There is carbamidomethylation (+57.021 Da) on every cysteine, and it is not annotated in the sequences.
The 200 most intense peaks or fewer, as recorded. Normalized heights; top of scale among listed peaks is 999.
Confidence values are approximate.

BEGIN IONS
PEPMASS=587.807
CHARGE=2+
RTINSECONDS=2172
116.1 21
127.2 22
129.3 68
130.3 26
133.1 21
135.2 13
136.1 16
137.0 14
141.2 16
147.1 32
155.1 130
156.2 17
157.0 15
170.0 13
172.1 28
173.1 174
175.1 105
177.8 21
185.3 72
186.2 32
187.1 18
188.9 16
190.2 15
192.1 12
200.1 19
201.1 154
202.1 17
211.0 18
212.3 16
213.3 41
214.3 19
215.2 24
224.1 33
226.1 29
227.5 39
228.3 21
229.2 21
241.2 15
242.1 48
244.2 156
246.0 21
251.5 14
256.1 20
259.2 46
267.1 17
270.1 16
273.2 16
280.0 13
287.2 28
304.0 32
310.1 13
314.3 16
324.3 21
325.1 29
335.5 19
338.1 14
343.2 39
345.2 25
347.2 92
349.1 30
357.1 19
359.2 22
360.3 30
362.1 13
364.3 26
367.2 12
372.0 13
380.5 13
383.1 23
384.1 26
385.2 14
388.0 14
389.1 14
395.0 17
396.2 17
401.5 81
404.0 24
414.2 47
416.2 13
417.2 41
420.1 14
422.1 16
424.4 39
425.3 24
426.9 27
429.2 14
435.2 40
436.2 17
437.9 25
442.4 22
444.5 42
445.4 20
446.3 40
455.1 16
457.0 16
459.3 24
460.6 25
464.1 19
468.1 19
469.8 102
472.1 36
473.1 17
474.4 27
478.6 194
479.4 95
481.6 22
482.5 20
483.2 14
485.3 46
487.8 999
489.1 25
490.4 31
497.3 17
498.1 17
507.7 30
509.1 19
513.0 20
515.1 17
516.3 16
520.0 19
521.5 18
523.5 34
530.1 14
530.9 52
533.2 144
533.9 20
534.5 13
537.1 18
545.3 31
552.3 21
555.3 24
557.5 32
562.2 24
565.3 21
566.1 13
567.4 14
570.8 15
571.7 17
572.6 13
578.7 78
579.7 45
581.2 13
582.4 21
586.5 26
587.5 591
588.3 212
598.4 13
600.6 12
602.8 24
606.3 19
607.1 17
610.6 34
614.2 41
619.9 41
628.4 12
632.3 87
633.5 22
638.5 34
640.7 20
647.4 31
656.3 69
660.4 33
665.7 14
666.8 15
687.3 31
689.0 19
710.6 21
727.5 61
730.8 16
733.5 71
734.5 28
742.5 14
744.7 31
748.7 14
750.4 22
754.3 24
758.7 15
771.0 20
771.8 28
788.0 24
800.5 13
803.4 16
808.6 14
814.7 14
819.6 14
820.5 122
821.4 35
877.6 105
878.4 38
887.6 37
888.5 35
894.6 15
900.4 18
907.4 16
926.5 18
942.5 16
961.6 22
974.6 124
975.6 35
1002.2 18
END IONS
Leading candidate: SLPGSTVSVGDR
Certainty: 0.99
Could also be: n/a
Calculated mass: 1173.5990 Da; Bond coverage: 9 of 11; Species: Methylorubrum extorquens; Measured neutral mass: 1173.599 Da; Residues whose order the peaks leave open: S1-L2, G10-D11
Fragment annotation:
175.1	y1
347.2	y3
446.3	y4
533.2	y5
632.3	y6
733.5	y7
820.5	y8
877.6	y9
974.6	y10
487.8	y10++
201.1	b2
442.4	b5
173.1	a2
414.2	a5
734.5	y7 isotope
821.4	y8 isotope
878.4	y9 isotope
975.6	y10 isotope

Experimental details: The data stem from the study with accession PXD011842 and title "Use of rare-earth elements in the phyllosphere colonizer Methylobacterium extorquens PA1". Derived from Methylorubrum extorquens PA1. Sample conditions: strain: PA1; material: bacterial cells. Digestion was done with trypsin. The fragmentation method was HCD, and the measurements were made on Orbitrap Fusion. MS2 resolution: low (0.5 m/z tolerance).